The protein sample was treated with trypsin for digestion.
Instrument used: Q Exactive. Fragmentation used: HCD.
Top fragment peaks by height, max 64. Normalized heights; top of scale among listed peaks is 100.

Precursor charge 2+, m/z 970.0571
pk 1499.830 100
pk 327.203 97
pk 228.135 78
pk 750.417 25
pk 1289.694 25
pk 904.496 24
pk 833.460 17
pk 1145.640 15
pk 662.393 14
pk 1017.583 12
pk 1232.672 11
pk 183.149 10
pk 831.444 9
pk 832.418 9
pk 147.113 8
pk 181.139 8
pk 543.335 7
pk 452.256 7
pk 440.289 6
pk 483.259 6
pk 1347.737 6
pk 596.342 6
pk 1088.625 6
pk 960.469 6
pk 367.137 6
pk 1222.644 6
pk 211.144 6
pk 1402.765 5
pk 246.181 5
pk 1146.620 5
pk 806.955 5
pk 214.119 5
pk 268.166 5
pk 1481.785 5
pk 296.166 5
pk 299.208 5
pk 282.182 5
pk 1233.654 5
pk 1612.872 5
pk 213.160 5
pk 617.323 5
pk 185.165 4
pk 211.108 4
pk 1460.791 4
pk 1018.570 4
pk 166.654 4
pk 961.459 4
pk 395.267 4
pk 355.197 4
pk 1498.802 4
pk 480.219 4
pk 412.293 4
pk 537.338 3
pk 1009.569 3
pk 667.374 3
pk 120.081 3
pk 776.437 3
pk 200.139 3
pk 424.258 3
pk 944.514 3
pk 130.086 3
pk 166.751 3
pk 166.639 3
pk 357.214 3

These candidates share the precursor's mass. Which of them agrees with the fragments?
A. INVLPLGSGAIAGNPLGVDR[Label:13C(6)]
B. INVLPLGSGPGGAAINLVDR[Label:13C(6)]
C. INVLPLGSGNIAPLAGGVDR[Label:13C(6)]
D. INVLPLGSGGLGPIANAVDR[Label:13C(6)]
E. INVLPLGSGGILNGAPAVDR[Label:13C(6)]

INVLPLGSGAIAGNPLGVDR[Label:13C(6)], listed as A. Number of matched b and y ions: 20 for A, 14 for B, 15 for C, 14 for D and 14 for E.

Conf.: confident
Peak identities: 1499.830 y16; 327.203 b3; 228.135 b2; 750.417 y16 2+; 1289.694 y14; 904.496 y9; 833.460 y8; 1145.640 y12; 662.393 y6; 1017.583 y10; 1232.672 y13; 183.149 int(LP-CO); 181.139 y1; 452.256 y4; 440.289 b4; 483.259 int(PLGSGA); 1088.625 y11; 211.144 int(LP); 1402.765 y15; 806.955 y17 2+; 214.119 int(NV); 268.166 int(PLG); 296.166 y2; 299.208 a3; 213.160 int(VL); 185.165 int(VL-CO); 211.108 b2-NH3; 355.197 int(PLGS); 412.293 a4; 537.338 b5; 776.437 y7; 200.139 a2; 424.258 int(NVLP)